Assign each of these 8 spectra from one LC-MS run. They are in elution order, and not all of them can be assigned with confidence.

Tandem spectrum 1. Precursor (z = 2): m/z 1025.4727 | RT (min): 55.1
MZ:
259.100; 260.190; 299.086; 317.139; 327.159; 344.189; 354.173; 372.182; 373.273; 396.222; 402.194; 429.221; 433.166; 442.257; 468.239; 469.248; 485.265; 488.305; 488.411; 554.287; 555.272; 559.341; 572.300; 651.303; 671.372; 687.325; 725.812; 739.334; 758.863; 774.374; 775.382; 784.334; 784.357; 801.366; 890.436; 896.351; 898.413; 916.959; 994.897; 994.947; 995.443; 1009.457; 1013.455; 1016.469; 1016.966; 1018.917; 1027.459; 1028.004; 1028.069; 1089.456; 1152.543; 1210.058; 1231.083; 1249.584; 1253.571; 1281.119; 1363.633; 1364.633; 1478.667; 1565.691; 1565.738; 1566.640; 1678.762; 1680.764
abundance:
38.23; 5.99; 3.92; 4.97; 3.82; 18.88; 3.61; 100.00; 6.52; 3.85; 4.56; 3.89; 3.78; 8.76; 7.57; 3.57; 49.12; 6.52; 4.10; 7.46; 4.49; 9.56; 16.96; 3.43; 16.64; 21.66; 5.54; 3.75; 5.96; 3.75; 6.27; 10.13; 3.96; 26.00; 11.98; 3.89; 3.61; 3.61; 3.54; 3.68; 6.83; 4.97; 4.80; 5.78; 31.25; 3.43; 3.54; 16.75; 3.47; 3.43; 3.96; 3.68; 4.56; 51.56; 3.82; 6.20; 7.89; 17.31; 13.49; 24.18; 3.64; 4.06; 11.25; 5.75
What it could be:
- (+57.02)-SNILSDNPDFSDEADIIK, likely
Precursor neutral mass: 2048.931 Da
Labelled peaks: y3 at 373.273; y4 at 488.305; y5 at 559.341; y8 at 890.436; y10 at 1152.543; y11 at 1249.584; y12 at 1363.633; y13 at 1478.667; y14 at 1565.691; y15 at 1678.762; b2 at 259.100; b3 at 372.182; b4 at 485.265; b5 at 572.300; b6 at 687.325; b7 at 801.366; b8 at 898.413; b9 at 1013.455; y6-17 at 671.372; b3-18 at 354.173; b4-17 at 468.239; b5-18 at 554.287; b5-17 at 555.272; b7-17 at 784.357; b9-18 at 995.443; a3 at 344.189; parent-18^2 at 1016.469; parent-17^2 at 1016.966

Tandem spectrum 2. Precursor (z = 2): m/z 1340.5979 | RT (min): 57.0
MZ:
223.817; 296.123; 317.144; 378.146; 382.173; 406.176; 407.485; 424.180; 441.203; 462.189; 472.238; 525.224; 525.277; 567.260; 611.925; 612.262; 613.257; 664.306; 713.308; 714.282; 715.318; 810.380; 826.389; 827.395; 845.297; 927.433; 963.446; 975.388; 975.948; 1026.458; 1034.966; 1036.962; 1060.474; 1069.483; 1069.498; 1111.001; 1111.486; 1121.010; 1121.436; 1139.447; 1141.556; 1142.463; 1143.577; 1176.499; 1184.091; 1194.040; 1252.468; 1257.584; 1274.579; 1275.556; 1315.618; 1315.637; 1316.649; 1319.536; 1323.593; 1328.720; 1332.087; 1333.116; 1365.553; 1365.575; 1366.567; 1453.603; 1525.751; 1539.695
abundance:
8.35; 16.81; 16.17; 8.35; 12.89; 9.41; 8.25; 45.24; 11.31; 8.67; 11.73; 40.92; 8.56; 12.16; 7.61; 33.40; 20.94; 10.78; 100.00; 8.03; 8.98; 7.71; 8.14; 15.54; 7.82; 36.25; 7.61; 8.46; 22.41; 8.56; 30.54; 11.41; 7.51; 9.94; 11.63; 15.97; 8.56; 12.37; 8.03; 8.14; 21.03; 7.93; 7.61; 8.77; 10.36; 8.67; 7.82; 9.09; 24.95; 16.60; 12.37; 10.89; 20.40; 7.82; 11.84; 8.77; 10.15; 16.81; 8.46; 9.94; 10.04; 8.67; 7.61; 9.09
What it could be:
- TPQNSADC(+57.02)TYNLSSTLTLTSTQYN, confident
Formula: C111H174N30O45S; Precursor neutral mass: 2679.181 Da
Labelled peaks: y2 at 296.123; y3 at 424.180; y4 at 525.224; y5 at 612.262; y6 at 713.308; y7 at 826.389; y8 at 927.433; y10 at 1141.556; y12 at 1315.637; b4 at 441.203; b9 at 975.388; b11 at 1252.468; b12 at 1365.575; y14-17 at 1525.751; b10-17 at 1121.436; parent-17^2 at 1332.087; STQ internal at 317.144; PQNSAD internal at 613.257; b12 iso1 at 1366.567

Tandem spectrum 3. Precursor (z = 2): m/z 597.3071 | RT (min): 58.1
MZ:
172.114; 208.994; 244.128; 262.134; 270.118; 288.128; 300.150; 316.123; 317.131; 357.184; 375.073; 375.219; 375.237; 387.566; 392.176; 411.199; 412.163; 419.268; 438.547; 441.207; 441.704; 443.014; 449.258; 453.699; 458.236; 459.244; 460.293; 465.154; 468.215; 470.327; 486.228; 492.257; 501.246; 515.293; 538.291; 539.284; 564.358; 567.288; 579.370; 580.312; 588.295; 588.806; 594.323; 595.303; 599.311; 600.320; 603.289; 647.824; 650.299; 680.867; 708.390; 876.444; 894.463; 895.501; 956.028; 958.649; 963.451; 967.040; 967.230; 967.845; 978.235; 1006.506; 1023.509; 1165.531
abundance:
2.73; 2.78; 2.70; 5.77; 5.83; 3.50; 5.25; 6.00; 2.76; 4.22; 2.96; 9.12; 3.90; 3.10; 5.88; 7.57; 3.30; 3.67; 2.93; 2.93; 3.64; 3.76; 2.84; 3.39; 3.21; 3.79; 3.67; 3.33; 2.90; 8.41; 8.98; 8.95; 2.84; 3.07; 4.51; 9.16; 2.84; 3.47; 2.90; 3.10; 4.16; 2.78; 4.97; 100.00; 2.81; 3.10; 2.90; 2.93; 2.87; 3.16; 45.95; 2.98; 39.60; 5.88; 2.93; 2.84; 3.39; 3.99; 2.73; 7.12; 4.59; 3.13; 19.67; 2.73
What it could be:
- GLEWLVSLYN, unlikely
Precursor neutral mass: 1192.600 Da
Labelled peaks: y5 at 595.303; y6 at 708.390; y7 at 894.463; y8 at 1023.509; b3 at 300.150; b4 at 486.228; b5 at 599.311; y3-17 at 392.176; y7-18 at 876.444; b4-18 at 468.215; a4 at 458.236; parent-18^2 at 588.295; parent-17^2 at 588.806

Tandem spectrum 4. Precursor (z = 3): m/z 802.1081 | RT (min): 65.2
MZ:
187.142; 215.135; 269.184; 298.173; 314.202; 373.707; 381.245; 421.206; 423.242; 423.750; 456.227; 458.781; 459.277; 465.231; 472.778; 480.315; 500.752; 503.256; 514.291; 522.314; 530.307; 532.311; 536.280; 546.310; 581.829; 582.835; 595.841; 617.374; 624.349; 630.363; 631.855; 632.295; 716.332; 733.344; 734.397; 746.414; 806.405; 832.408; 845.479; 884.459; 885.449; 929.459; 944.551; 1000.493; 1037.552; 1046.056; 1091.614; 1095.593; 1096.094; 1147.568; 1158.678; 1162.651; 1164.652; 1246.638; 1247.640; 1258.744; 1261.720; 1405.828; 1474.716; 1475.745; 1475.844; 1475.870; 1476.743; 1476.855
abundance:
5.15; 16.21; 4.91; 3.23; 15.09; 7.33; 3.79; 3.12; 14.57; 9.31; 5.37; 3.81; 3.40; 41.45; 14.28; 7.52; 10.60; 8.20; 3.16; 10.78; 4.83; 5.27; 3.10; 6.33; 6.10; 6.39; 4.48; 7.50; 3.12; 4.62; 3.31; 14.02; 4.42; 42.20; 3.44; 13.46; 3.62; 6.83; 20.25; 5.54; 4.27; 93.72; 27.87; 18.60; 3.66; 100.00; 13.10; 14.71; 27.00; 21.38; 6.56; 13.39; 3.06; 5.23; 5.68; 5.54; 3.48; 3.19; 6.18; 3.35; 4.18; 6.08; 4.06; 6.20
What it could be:
- TLVPLLGVHEVVFAPVTEEQAR, confident
Formula: C110H178N28O32; Protein's organism: Homo sapiens; Precursor neutral mass: 2403.302 Da
Labelled peaks: y4 at 503.256; y5 at 632.295; y6 at 733.344; y7 at 832.408; y8 at 929.459; y8^2 at 465.231; y9 at 1000.493; y9^2 at 500.752; y10 at 1147.568; y11 at 1246.638; y13 at 1474.716; y14^2 at 806.405; y16^2 at 884.459; y19^2 at 1046.056; y20^2 at 1095.593; b2 at 215.135; b3 at 314.202; b10^2 at 530.307; b11 at 1158.678; b14 at 1475.870; y8-18^2 at 456.227; y19-17^2 at 1037.552; a2 at 187.142; PVT internal at 298.173; PLLG internal at 381.245; PLLGV internal at 480.315; PLLGVH internal at 617.374; y20^2 iso1 at 1096.094; y11 iso1 at 1247.640

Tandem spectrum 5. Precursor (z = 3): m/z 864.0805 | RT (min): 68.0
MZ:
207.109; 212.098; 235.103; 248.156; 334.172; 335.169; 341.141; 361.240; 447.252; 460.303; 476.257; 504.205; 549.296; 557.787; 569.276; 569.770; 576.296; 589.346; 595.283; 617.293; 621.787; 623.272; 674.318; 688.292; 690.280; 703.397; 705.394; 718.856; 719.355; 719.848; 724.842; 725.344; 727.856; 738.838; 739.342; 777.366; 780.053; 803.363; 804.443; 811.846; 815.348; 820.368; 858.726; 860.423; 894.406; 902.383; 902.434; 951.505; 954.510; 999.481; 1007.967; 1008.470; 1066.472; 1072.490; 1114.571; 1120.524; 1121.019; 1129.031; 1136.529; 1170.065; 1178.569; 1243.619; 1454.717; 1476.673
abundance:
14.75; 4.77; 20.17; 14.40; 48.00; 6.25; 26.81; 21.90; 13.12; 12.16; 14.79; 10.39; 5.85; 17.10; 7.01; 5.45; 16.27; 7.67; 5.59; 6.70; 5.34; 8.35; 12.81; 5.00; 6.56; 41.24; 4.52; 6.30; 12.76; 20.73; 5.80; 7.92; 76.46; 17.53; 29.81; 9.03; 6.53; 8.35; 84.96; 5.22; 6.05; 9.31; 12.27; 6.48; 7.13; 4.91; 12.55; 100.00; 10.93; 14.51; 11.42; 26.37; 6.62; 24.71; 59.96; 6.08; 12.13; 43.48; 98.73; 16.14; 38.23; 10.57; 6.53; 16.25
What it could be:
- SFVLEFHFEPNEYFTNEVLTK, confident
Formula: C123H172N26O36; Protein's organism: Homo sapiens; Precursor neutral mass: 2589.220 Da
Labelled peaks: y2 at 248.156; y3 at 361.240; y4 at 460.303; y5 at 589.346; y6 at 703.397; y7 at 804.443; y8 at 951.505; y8^2 at 476.257; y9 at 1114.571; y9^2 at 557.787; y10 at 1243.619; y12 at 1454.717; y12^2 at 727.856; y16^2 at 1007.967; y17^2 at 1072.490; y18^2 at 1129.031; y19^2 at 1178.569; b2 at 235.103; b3 at 334.172; b4 at 447.252; b5 at 576.296; b7 at 860.423; b9 at 1136.529; b10^2 at 617.293; b11^2 at 674.318; b12 at 1476.673; b12^2 at 738.838; b13^2 at 820.368; y12-18^2 at 718.856; y12-17^2 at 719.355; y18-17^2 at 1120.524; y19-17^2 at 1170.065; b13-17^2 at 811.846; a2 at 207.109; EPN internal at 341.141; PNEY internal at 504.205; b12^2 iso1 at 739.342; y16^2 iso1 at 1008.470; y18-17^2 iso1 at 1121.019

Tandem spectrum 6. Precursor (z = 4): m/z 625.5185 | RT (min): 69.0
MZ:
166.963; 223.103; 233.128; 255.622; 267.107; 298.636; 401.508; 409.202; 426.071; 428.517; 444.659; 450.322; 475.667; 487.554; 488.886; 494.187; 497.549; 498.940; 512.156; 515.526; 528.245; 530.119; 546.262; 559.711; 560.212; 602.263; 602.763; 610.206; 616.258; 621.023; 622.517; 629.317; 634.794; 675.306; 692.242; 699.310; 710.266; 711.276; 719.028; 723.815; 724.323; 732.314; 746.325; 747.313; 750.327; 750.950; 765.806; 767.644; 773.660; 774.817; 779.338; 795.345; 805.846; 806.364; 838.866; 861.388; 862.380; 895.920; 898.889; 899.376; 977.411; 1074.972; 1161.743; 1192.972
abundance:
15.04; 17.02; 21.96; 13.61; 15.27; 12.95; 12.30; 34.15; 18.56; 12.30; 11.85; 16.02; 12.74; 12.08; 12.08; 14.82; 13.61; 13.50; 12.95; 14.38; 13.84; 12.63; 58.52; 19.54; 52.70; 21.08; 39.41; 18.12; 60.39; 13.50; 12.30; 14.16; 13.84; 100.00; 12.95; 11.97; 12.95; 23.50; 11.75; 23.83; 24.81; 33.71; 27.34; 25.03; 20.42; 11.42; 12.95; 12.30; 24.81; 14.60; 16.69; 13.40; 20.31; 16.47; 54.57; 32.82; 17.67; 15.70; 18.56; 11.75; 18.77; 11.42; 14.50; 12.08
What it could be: no confident match
Precursor neutral mass: 2498.045 Da

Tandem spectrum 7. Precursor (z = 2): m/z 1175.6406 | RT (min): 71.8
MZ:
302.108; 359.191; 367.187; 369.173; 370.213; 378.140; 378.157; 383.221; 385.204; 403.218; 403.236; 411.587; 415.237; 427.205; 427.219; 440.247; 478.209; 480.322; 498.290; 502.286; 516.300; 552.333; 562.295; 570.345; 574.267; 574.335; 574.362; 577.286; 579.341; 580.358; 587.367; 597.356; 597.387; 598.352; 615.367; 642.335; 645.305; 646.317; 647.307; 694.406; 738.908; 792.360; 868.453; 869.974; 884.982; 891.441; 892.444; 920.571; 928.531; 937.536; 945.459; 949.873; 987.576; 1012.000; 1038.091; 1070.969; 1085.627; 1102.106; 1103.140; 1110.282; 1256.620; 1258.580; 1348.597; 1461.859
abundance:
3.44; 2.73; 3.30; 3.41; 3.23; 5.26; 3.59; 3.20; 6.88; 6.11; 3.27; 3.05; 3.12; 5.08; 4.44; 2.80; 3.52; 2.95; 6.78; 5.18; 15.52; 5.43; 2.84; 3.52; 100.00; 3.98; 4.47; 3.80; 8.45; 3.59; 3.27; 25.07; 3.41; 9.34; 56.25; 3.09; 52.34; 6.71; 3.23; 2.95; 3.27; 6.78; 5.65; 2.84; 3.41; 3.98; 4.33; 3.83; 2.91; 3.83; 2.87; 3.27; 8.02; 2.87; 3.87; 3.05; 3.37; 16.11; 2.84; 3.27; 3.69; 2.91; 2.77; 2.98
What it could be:
- STLTLVPLLGVHEVVFAPVTEE, probable
Formula: C109H176N24O33; Protein's organism: Homo sapiens; Precursor neutral mass: 2349.267 Da
Labelled peaks: y5 at 574.267; y6 at 645.305; y8 at 891.441; y11 at 1256.620; y16^2 at 868.453; b4 at 403.218; b5 at 516.300; b6 at 615.367; b18^2 at 937.536; b21^2 at 1102.106; b4-18 at 385.204; b5-18 at 498.290; b6-18 at 597.356; b7-18 at 694.406; b9-18 at 920.571; b18-18^2 at 928.531; PVTE internal at 427.219; y8 iso1 at 892.444

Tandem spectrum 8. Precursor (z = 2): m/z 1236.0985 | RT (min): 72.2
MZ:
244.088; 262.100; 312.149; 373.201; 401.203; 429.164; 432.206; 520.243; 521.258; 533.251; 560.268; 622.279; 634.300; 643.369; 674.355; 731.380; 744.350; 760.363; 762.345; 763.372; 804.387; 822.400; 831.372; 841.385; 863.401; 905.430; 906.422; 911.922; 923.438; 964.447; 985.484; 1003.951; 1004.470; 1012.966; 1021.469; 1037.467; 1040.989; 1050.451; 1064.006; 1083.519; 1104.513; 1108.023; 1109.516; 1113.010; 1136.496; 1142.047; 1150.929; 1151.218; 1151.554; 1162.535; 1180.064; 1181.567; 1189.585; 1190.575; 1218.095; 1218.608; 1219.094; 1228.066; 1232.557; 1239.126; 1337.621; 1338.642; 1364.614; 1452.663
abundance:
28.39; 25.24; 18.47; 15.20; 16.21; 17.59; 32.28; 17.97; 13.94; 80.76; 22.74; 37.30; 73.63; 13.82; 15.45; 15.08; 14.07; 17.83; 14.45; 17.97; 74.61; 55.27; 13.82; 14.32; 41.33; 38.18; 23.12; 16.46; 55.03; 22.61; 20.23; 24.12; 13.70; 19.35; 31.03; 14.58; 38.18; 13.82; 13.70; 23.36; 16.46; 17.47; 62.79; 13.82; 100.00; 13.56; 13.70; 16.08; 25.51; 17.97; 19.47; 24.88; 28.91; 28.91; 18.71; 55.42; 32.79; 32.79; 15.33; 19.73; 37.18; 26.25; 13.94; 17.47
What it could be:
- GDVFGDVFWKEATLAQSC(+57.02)ANVR picked at isotope +1, possible
- M(+15.99)SSFVRQIDFALDWVEVEAGR, unlikely
Different peptides fit this precursor.
Precursor neutral mass: 2470.182 Da (M+1 peak)
Labelled peaks under the best match: y8 at 905.430; y11 at 1190.575; b10 at 1151.554; b13 at 1452.663

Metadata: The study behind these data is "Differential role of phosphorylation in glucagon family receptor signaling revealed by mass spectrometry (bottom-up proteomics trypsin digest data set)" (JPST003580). Biological source: Homo sapiens. The study asks which C-terminal tail residues of glucagon-family class B1 GPCRs (GCGR, GIPR, GLP-1R) become phosphorylated after agonist stimulation. In this bottom-up dataset, HEK293-derived cells transiently expressing FLAG-tagged GCGR or GIPR were stimulated for 10 min with 1 µM native peptide agonist or DMSO vehicle. In a further GCGR experiment, cells were treated with a biotinylated agonist or antagonist and the receptor was enriched on streptavidin. Receptors were immunoprecipitated or enriched and digested with trypsin for phosphopeptide quantification. The sample: strain: FreeStyle 293-F; material: cells; treatment: GIP (1-42); dose: 1 µM; time: 10 min. The digest was prepared with trypsin.